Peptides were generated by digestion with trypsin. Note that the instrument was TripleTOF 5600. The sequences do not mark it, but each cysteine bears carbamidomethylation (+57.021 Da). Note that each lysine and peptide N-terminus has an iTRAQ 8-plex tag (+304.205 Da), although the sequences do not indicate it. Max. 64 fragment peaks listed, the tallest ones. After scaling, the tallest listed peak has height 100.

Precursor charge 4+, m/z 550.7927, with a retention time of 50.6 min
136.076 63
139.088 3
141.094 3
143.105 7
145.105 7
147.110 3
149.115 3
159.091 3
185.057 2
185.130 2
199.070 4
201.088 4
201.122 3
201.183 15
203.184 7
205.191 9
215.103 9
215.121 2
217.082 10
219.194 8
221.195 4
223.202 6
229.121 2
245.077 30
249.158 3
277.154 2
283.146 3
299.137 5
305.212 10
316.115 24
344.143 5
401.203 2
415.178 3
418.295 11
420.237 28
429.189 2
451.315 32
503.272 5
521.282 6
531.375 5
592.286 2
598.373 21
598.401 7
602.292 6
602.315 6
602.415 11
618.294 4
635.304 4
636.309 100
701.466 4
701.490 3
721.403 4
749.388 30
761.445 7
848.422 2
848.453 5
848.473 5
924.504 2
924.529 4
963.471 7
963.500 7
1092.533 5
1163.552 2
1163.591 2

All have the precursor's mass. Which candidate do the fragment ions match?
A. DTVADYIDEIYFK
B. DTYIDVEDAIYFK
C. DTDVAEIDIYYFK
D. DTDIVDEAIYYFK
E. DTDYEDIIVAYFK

Answer: D
Matching b and y ions: 4 for A, 4 for B, 7 for C, 10 for D and 5 for E.

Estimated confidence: secure
Ions assigned: 451.315 y1; 598.373 y2; 761.445 y3; 924.504 y4; 420.237 b1; 521.282 b2; 636.309 b3; 749.388 b4; 848.473 b5; 963.500 b6; 1092.533 b7; 1163.552 b8; 503.272 b2-18; 618.294 b3-18; 721.403 a4; 199.070 int(TD-18); 201.088 int(EA); 215.103 int(VD); 217.082 int(TD); 245.077 int(DE); 249.158 int(IY-28); 277.154 int(IY); 344.143 int(VDE); 415.178 int(VDEA); 136.076 Y immonium; 305.212 tag ion